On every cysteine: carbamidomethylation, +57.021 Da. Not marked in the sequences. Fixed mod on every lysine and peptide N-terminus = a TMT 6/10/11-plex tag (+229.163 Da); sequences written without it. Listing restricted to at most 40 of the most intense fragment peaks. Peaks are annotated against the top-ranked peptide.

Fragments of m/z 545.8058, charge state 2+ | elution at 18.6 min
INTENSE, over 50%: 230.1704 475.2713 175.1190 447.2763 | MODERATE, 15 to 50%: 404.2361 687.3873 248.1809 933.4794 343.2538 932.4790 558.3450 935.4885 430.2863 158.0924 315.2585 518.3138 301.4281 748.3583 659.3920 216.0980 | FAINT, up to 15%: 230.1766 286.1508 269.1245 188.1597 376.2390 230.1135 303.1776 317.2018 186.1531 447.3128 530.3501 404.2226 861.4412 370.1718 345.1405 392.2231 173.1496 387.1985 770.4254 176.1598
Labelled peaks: 175.1190 (y1 +R), 303.1776 (y2 +Q), 404.2226 (y3 +T), 748.3583 (y6 +SQE), 343.2538 (b1 +L), 430.2863 (b2 +S), 558.3450 (b3 +Q), 687.3873 (b4 +E), 158.0924 (y1-17), 286.1508 (y2-17), 387.1985 (y3-17), 770.4254 (b5-18), 315.2585 (a1), 530.3501 (a3), 659.3920 (a4), 345.1405 (SQE internal), 230.1704 (tag ion)
Sequence: LSQETQR (prob. 99%)
Modified residues: only the fixed ones | Chemical formula: C42[13C]4H80N13[15N]O16 | Theoretical neutral mass: 1089.5981 Da | Precursor error: -1.0 ppm | Bond coverage: 6 of 6 | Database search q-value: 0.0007 | Protein's organism: Mus musculus | Precursor neutral mass: 1089.597 Da | Stretches of unproven order: none

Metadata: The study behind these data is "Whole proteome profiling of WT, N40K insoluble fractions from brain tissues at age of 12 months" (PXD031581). The analysed material came from Mus musculus. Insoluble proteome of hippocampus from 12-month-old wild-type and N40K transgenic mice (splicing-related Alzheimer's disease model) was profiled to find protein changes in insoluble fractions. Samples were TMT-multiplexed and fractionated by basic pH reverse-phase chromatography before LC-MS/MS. Recorded for this sample: run type: fraction series; material: hippocampus; time: 12 months of age; extract: RIPA-insoluble fraction (8 M urea, 2% SDS); tmt mix: wild type and N40K transgenic; fraction: 34. Peptides were generated by digestion with trypsin. Fragmentation: HCD; instrument: Q Exactive HF.